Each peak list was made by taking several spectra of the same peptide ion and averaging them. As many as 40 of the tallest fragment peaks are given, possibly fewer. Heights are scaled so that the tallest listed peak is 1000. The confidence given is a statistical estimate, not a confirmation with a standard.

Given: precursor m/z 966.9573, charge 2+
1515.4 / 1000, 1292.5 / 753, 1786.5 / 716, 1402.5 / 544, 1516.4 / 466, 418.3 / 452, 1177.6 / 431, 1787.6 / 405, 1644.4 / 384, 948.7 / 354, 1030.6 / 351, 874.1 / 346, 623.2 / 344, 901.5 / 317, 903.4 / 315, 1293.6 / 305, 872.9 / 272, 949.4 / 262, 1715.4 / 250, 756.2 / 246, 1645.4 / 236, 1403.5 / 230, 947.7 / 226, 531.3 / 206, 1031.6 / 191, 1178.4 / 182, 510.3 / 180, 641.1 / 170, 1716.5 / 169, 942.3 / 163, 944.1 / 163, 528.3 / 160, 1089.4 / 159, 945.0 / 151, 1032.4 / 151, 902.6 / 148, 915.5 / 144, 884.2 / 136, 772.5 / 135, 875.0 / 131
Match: Q[Gln->pyro-Glu]ADETLDFEEQILEAAK - secure, 99%
Molecular formula: C84H129N19O33
Calculated mass: 1931.9000 Da
Stretches of unproven order: Q1-T5, Q11-I12
Fragment ions: y(4) 418.3, y(5) +L 531.3, y(7) +QI 772.5, y(8) +E 901.5, y(9) +E 1030.6, y(10) +F 1177.6, y(11) +D 1292.5, b(5) 528.3, b(6) +L 641.1, b(7) +D 756.2, b(8) +F 903.4, b(12) 1402.5, b(13) +L 1515.4, b(14) +E 1644.4, b(16) +AA 1786.5, b(5)-H2O 510.3, b(6)-H2O 623.2, y(8)+i 902.6, y(9)+i 1031.6, y(10)+i 1178.4, y(11)+i 1293.6, b(12)+i 1403.5, b(13)+i 1516.4, b(14)+i 1645.4, b(16)+i 1787.6

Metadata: Organism: Rattus norvegicus. Precursors were fragmented using CID. Fragment tolerance: 0.5 m/z.